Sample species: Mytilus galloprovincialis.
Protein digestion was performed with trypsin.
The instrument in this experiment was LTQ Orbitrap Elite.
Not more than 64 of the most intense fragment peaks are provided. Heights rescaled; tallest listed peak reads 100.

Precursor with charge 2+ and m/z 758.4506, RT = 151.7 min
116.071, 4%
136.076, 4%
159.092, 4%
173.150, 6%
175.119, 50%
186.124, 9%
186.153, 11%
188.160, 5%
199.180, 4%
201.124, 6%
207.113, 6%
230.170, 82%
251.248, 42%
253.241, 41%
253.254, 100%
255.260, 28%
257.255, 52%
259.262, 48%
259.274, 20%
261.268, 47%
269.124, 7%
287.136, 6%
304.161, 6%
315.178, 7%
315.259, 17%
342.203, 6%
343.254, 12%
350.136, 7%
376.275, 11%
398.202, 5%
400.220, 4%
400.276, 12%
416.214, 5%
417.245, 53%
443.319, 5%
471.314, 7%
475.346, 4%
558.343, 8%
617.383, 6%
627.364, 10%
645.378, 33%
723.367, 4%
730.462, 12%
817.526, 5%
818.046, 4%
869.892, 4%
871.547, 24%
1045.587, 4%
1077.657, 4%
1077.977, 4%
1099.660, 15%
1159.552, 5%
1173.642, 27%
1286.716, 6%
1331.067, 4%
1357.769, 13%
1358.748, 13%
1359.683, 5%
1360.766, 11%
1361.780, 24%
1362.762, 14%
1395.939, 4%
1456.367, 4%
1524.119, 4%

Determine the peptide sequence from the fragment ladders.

The precursor is at m/z 758.4506, its charge is 2+, and its neutral mass is 1514.887 Da.

The y ladder begins at 19.018 (water plus a proton) and is read from the C-terminus:
y1 175.119: +156.101 = R
y2 304.161: +129.042 = E
y3 417.245: +113.084 = L/I
y ion 1045.587: +628.342 = an unresolved gap
y ion 1173.642: +128.055 = possibly Q, or A + G (order not shown)
Last y ion to whole peptide (MH+): 342.25 = L/I with the terminal +229.16

From the N-terminus, the b series, with one proton (1.007) as its origin:
b1 343.254: +342.247 = L/I with the terminal +229.16
b2 400.276: +57.022 = G
b3 471.314: +71.038 = A
b4 558.343: +87.029 = S
b5 645.378: +87.035 = S
b7 871.547: +226.169 = a mass that would fit L/I + L/I
b9 1099.660: +228.113 = possibly D + L/I, or E + V, or M + P (order not shown)
Step from the final b ion to the whole peptide (MH+ - H2O): 398.22 = an unresolved gap

The steps fix [TMT6plex]-LGASS[226.169 Da][228.113 Da]LER, where a mass stands for residues that they leave open. I and L are not distinguished.

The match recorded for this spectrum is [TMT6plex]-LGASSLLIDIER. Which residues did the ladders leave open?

Gap 226.169 -> LL (226.168)
Gap 228.113 -> ID (228.111)
Peptide mass: 1514.887 Da (calculated).

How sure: 99%
Interpreted peaks: 175.119 -> y1; 304.161 -> y2; 417.245 -> y3; 1045.587 -> y9; 1173.642 -> y11; 343.254 -> b1; 400.276 -> b2; 471.314 -> b3; 558.343 -> b4; 645.378 -> b5; 871.547 -> b7; 1099.660 -> b9; 287.136 -> y2-NH3; 400.220 -> y3-NH3; 627.364 -> b5-H2O; 315.259 -> a1; 443.319 -> a3; 617.383 -> a5; 342.203 -> LID internal; 230.170 -> tag ion